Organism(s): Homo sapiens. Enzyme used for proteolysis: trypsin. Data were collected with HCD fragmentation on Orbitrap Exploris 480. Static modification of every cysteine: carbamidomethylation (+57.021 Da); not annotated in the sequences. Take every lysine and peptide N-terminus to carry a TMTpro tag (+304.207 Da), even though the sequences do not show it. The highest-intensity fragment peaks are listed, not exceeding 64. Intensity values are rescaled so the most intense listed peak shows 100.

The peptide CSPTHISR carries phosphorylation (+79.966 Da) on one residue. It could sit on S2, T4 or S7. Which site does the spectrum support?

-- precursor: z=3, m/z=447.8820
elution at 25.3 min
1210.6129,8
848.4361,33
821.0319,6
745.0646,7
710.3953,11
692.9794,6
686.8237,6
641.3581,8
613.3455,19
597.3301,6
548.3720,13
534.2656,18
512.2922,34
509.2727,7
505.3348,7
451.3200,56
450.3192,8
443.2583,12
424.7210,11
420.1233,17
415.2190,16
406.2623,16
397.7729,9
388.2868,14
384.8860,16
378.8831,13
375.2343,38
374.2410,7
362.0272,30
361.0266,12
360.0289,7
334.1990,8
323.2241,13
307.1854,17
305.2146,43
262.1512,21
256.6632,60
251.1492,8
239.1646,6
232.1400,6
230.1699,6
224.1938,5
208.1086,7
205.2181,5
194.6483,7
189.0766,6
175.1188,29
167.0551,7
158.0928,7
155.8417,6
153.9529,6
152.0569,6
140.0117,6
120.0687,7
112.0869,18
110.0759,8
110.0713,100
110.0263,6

CS(ph)PTHISR, with S2 as the site. y5+ at 613.3455 and y6+ at 710.3953: consistent with S2, not with T4. There is a fit between y2+ at 262.1512, y3+ at 375.2343 and y4+ at 512.2922 and S2, and none between y2+ at 262.1512, y3+ at 375.2343 and y4+ at 512.2922 and S7.

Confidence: 99%
Assignments: imm H 110.0713 | imm R-NH3 112.0869 | y1-NH3+ 158.0928 | y1+ 175.1188 | y2+ 262.1512 | tag ion 305.2146 | y3+ 375.2343 | prec-H3PO4+++ 415.2190 | y4+ 512.2922 | b2-H3PO4+ 534.2656 | y5+ 613.3455 | y6+ 710.3953